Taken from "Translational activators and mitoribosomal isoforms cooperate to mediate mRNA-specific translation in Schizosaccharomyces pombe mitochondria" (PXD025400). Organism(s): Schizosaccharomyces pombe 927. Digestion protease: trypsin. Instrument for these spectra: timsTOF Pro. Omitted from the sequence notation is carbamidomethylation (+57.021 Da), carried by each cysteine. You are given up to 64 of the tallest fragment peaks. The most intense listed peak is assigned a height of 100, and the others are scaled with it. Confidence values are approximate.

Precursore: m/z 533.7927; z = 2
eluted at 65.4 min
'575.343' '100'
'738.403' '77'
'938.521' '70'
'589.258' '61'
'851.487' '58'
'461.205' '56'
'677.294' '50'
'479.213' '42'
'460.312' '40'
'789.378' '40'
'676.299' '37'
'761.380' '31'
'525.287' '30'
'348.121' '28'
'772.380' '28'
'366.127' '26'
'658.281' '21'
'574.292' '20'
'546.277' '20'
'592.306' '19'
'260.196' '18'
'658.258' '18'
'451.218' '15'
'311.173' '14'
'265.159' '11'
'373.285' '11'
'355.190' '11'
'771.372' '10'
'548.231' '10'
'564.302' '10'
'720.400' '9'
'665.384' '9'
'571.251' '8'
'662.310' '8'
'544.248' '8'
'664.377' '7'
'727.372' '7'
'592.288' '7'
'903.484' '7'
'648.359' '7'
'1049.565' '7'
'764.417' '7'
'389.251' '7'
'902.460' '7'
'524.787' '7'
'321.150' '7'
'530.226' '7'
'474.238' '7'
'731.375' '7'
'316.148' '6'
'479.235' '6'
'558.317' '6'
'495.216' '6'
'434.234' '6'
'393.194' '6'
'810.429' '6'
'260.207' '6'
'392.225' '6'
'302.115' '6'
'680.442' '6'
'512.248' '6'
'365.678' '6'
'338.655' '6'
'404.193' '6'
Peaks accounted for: 260.196 -> y2, 373.285 -> y3, 460.312 -> y4, 575.343 -> y5, 738.403 -> y6, 851.487 -> y7, 938.521 -> y8, 558.317 -> y5-NH3, 720.400 -> y6-H2O, 311.173 -> b3-H2O, 474.238 -> b4-H2O, 589.258 -> b5-H2O, 676.299 -> b6-H2O, 789.378 -> b7-H2O, 902.460 -> b8-H2O, 524.787 -> p-H2O^2, 525.287 -> p-NH3^2, 316.148 -> internal DSI, 348.121 -> internal YDS-H2O, 366.127 -> internal YDS, 479.213 -> internal SLYD
Peptide candidates:
- QSLYDSIIK - 0.99
PTMs: none
Monoisotopic mass: 1065.5706 Da
Error: +0.2 ppm
Share of listed intensity explained: 57%
Bond coverage: 7 of 8
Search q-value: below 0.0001
Protein: Signal recognition particle subunit srp68 (srp68, O74436)
Residues: 394-402
Observed mass: 1065.571 Da
Stretches of unproven order: I8-K9